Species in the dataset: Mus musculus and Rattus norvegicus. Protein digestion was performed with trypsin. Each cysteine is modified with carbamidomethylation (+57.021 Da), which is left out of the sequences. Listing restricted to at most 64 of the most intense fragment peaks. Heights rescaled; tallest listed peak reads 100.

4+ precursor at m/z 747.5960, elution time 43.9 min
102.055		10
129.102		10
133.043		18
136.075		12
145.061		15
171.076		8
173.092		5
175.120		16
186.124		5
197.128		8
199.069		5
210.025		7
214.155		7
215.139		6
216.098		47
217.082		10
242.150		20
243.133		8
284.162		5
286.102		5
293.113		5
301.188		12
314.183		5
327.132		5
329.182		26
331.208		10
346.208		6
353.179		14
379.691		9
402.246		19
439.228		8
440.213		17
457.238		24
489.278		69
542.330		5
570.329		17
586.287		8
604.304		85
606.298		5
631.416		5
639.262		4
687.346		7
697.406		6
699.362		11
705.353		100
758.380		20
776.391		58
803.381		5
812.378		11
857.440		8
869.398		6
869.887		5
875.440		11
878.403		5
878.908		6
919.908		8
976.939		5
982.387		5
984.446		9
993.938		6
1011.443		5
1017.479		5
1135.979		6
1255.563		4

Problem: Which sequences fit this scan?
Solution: SGALQIESSEETDQGKYECVATN(deam)SAGVR
How sure: 99%
Alternative assignments: nothing close

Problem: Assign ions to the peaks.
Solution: y1 +R = 175.120; y3 +GV = 331.208; y4 +A = 402.246; y5 +S = 489.278; y6 +N(deam) = 604.304; y7 +T = 705.353; y7²⁺ = 353.179; y8 +A = 776.391; y16²⁺ = 878.403; b2 +SG = 145.061; b3 +A = 216.098; b4 +L = 329.182; b5 +Q = 457.238; b6 +I = 570.329; b7 +E = 699.362; b18²⁺ = 976.939; y3-NH3 = 314.183; y7-H2O = 687.346; y8-H2O = 758.380; y8-H2O²⁺ = 379.691; y9-H2O = 857.440; y10-H2O = 1017.479; y15-NH3²⁺ = 812.378; y16-H2O²⁺ = 869.398; y16-NH3²⁺ = 869.887; b5-H2O = 439.228; b5-NH3 = 440.213; a4 = 301.188; a6 = 542.330; internal AT = 173.092; internal GK = 186.124; internal LQ-CO = 214.155; internal IE-CO = 215.139; internal ES = 217.082; internal LQ = 242.150; internal IE = 243.133; internal YE = 293.113; E immonium = 102.055; C(cam) immonium = 133.043; Y immonium = 136.075; y16²⁺ M+1 = 878.908

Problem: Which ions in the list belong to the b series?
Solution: b2, b3, b4, b5, b6, b7 and b18.

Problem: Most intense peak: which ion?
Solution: m/z 705.353 is due to y7, that is, the last 7 residues (TNSAGVR), charge 1+.